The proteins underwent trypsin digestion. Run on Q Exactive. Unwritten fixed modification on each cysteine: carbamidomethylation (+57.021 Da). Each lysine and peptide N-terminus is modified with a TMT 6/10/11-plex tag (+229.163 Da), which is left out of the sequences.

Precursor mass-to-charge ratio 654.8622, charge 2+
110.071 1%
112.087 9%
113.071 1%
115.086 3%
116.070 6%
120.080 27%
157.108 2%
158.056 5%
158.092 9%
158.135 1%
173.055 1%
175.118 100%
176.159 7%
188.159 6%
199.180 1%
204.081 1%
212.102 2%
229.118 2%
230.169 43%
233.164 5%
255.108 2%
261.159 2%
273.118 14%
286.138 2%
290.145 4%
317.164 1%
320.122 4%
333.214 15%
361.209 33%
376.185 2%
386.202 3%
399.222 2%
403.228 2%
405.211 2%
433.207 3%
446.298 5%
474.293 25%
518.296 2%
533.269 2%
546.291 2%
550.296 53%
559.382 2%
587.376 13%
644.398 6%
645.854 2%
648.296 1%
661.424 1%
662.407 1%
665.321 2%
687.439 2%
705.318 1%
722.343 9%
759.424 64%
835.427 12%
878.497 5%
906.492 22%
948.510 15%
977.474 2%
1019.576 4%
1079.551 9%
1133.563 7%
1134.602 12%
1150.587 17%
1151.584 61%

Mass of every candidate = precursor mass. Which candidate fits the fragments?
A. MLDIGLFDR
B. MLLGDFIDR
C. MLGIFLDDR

Answer: B

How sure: very high
Identified fragments: 112.087 [imm(R-NH3)], 120.080 [imm(F)], 157.108 [y1-H2O], 158.092 [y1-NH3], 173.055 [GD internal], 175.118 [y1], 229.118 [ID internal], 230.169 [intact tag], 233.164 [FI-CO internal], 261.159 [FI internal], 273.118 [y2-NH3], 286.138 [LGD internal], 290.145 [y2], 320.122 [GDF internal], 333.214 [a1], 361.209 [b1], 376.185 [DFI internal], 386.202 [y3-NH3], 399.222 [LLGD internal], 403.228 [y3], 433.207 [LGDF internal], 446.298 [a2], 474.293 [b2], 533.269 [y4-NH3], 550.296 [y4], 559.382 [a3], 587.376 [b3], 644.398 [b4], 645.854 [p-H2O 2+], 648.296 [y5-NH3], 665.321 [y5], 705.318 [y6-NH3], 722.343 [y6], 759.424 [b5], 835.427 [y7], 878.497 [a6], 906.492 [b6], 948.510 [y8], 1019.576 [b7], 1134.602 [b8]